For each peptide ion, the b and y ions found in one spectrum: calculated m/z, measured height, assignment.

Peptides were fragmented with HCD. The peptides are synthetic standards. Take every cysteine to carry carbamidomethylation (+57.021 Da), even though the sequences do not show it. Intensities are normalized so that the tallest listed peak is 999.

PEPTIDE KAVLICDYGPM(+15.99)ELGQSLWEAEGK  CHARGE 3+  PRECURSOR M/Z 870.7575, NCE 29
<pre>
147.113 : 181 [y1]
200.139 : 115 [b2]
204.134 : 551 [y2]
299.208 : 241 [b3]
333.177 : 157 [y3]
404.214 : 352 [y4]
412.292 : 257 [b4]
525.376 : 478 [b5]
533.257 : 328 [y5]
559.289 : 98 [b10(2+)]
632.807 : 94 [b11(2+)]
685.407 : 146 [b6]
697.328 : 263 [b12(2+)]
719.336 : 471 [y6]
800.433 : 223 [b7]
832.420 : 271 [y7]
919.452 : 353 [y8]
963.497 : 279 [b8]
1020.518 : 487 [b9]
1104.532 : 999 [y10]
</pre>

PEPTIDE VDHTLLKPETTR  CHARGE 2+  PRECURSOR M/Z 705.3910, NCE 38
<pre>
175.119 : 213 [y1]
215.103 : 17 [b2]
276.167 : 50 [y2]
352.162 : 479 [b3]
366.206 : 16 [y6(2+)]
377.214 : 216 [y3]
453.209 : 291 [b4]
506.257 : 33 [y4]
529.814 : 42 [y9(2+)]
566.293 : 124 [b5]
598.343 : 99 [y10(2+)]
603.310 : 999 [y5]
655.857 : 44 [y11(2+)]
679.377 : 54 [b6]
731.405 : 568 [y6]
844.489 : 715 [y7]
957.573 : 655 [y8]
1058.620 : 557 [y9]
1195.679 : 24 [y10]
</pre>

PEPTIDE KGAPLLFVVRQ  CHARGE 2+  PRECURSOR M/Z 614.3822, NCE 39
<pre>
147.076 : 127 [y1]
186.124 : 146 [b2]
257.161 : 572 [b3]
303.178 : 137 [y2]
324.695 : 3 [y5(2+)]
354.214 : 44 [b4]
364.229 : 4 [b7(2+)]
402.246 : 167 [y3]
467.298 : 70 [b5]
486.305 : 76 [y8(2+)]
501.314 : 268 [y4]
521.824 : 5 [y9(2+)]
541.348 : 34 [b10(2+)]
580.382 : 55 [b6]
648.383 : 663 [y5]
727.450 : 38 [b7]
761.467 : 586 [y6]
826.519 : 51 [b8]
874.551 : 294 [y7]
925.587 : 14 [b9]
971.604 : 999 [y8]
1042.641 : 124 [y9]
1099.662 : 485 [y10]
</pre>

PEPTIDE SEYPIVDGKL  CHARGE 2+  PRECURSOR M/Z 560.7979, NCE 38
<pre>
132.102 : 60 [y1]
217.082 : 999 [b2]
260.197 : 108 [y2]
317.218 : 273 [y3]
371.229 : 206 [y7(2+)]
380.145 : 35 [b3]
432.245 : 307 [y4]
452.761 : 21 [y8(2+)]
477.198 : 21 [b4]
531.314 : 384 [y5]
644.398 : 170 [y6]
741.451 : 549 [y7]
904.514 : 101 [y8]
</pre>

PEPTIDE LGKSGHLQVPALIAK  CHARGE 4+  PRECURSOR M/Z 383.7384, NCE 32
<pre>
147.113 : 652 [y1]
166.121 : 26 [y3(2+)]
171.113 : 112 [b2]
218.150 : 808 [y2]
290.664 : 24 [b6(2+)]
306.708 : 47 [y6(2+)]
331.234 : 539 [y3]
347.206 : 91 [b7(2+)]
411.235 : 999 [b8(2+)]
444.318 : 310 [y4]
460.769 : 599 [b9(2+)]
509.296 : 36 [b10(2+)]
515.355 : 103 [y5]
544.814 : 80 [b11(2+)]
580.320 : 266 [b6]
601.356 : 28 [b12(2+)]
612.408 : 152 [y6]
693.404 : 225 [b7]
693.417 : 225 [b14(2+)]
821.463 : 151 [b8]
920.531 : 171 [b9]
</pre>

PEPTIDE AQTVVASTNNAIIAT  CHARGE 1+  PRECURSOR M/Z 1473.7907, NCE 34
<pre>
200.103 : 629 [b2]
301.151 : 999 [b3]
400.219 : 996 [b4]
499.287 : 546 [b5]
570.325 : 230 [b6]
986.490 : 140 [b10]
1057.527 : 418 [b11]
</pre>

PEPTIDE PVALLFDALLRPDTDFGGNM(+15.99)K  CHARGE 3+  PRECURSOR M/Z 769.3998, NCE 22
<pre>
197.128 : 400 [b2]
268.166 : 235 [b3]
381.250 : 261 [b4]
494.334 : 210 [b5]
605.371 : 354 [b11(2+)]
627.283 : 226 [y11(2+)]
740.367 : 124 [y13(2+)]
775.885 : 152 [y14(2+)]
833.399 : 235 [y15(2+)]
906.933 : 689 [y16(2+)]
963.475 : 695 [y17(2+)]
1020.017 : 315 [y18(2+)]
1055.536 : 999 [y19(2+)]
1097.457 : 220 [y10]
</pre>

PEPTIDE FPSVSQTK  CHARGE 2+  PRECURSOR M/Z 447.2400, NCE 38
<pre>
147.113 : 166 [y1]
245.128 : 88 [b2]
248.160 : 255 [y2]
332.160 : 29 [b3]
373.706 : 456 [y7(2+)]
376.219 : 69 [y3]
463.251 : 510 [y4]
562.320 : 305 [y5]
649.352 : 999 [y6]
746.404 : 214 [y7]
</pre>

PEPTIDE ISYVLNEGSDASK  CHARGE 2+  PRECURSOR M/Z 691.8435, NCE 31
<pre>
147.113 : 159 [y1]
201.123 : 248 [b2]
234.145 : 118 [y2]
305.182 : 225 [y3]
364.187 : 244 [b3]
420.209 : 126 [y4]
463.255 : 163 [b4]
507.241 : 127 [y5]
564.262 : 424 [y6]
693.305 : 286 [y7]
807.348 : 732 [y8]
920.432 : 999 [y9]
1019.500 : 353 [y10]
1182.564 : 186 [y11]
1269.596 : 205 [y12]
</pre>

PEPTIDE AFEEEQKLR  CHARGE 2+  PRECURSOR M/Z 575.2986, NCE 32
<pre>
175.119 : 188 [y1]
219.113 : 525 [b2]
272.682 : 7 [y4(2+)]
288.203 : 154 [y2]
337.203 : 16 [y5(2+)]
348.155 : 104 [b3]
401.725 : 104 [y6(2+)]
416.298 : 146 [y3]
466.246 : 316 [y7(2+)]
477.198 : 35 [b4]
539.780 : 540 [y8(2+)]
544.357 : 280 [y4]
606.241 : 20 [b5]
673.399 : 415 [y5]
802.442 : 656 [y6]
862.394 : 7 [b7]
931.484 : 999 [y7]
975.478 : 21 [b8]
1078.553 : 42 [y8]
</pre>